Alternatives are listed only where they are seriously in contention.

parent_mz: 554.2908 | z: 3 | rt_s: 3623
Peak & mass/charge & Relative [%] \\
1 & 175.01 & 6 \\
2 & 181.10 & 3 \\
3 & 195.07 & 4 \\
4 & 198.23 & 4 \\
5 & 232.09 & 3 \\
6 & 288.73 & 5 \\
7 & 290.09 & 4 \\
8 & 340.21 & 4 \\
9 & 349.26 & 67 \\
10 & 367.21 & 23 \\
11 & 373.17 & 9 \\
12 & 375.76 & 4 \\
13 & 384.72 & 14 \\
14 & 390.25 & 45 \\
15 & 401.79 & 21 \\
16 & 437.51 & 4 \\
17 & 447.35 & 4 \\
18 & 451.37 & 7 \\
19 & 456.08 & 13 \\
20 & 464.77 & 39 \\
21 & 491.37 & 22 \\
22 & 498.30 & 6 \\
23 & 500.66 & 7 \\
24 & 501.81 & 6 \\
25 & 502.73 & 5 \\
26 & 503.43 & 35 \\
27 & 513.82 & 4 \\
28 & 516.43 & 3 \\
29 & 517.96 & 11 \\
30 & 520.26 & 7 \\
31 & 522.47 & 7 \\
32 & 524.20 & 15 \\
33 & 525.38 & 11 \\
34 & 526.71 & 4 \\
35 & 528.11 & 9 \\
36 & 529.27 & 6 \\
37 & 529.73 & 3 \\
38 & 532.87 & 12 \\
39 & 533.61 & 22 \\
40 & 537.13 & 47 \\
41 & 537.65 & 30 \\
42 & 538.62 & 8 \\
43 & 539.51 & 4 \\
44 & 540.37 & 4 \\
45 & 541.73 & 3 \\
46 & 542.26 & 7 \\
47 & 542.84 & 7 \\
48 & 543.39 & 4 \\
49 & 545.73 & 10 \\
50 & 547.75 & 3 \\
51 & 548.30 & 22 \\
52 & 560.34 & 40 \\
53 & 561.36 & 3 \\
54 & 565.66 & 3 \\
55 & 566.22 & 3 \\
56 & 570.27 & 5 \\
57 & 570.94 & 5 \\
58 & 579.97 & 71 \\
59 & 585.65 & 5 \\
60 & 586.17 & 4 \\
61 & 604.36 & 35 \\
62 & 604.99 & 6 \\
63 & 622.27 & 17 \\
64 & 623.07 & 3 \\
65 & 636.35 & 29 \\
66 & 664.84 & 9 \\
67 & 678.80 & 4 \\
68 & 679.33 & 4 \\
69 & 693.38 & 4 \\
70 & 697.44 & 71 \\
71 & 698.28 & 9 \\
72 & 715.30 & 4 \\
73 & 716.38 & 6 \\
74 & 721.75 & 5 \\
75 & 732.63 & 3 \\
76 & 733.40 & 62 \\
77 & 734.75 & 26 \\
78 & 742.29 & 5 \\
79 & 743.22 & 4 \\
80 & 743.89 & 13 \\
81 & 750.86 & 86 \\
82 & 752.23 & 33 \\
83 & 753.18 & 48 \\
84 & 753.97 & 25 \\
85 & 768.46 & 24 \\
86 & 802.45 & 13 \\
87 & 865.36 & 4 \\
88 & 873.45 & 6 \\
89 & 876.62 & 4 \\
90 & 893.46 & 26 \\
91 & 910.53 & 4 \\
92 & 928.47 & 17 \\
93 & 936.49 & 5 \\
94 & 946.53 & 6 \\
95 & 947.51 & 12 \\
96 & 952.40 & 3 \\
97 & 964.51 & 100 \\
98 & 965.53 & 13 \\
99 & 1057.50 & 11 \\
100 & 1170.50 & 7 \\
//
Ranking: {"(tmtpro)-WIEC(cam)AHGIGGTR": "99%"}
PTMs: a TMTpro tag on the N-terminus and carbamidomethylation on C4; Elemental formula: C66[13C]7H114N20[15N]2O20S; Calculated monoisotopic mass: 1659.8476 Da; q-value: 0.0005; Cleavage: one end was not made by the enzyme; Order not shown by the fragments: none
Peak labels: 349.26: y7²⁺; 367.21: b3²⁺; 373.17: y4-NH3; 384.72: y8²⁺; 390.25: y4; 464.77: y9²⁺; 491.37: b1; 503.43: y5; 548.30: p-H2O³⁺; 560.34: y6; 561.36: y6 isotope; 579.97: b7²⁺; 604.36: b2; 636.35: b8²⁺; 664.84: b9²⁺; 693.38: b10²⁺; 697.44: y7; 698.28: y7 isotope; 733.40: b3; 743.89: b11²⁺; 768.46: y8; 893.46: b4; 928.47: y9; 946.53: b5-H2O; 964.51: b5; 965.53: b5 isotope; 1057.50: y10; 1170.50: y11

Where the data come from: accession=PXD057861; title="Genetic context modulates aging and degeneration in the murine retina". Biological source: Mus musculus. Experimental condition: material: retina; mixed conditions: nine mouse strains at 4, 12 and 18 months, both sexes, plus pooled carrier channel. The protein sample was treated with trypsin for digestion. Setup: Orbitrap Eclipse, CID. Expect fragment mass errors of up to 0.5 m/z.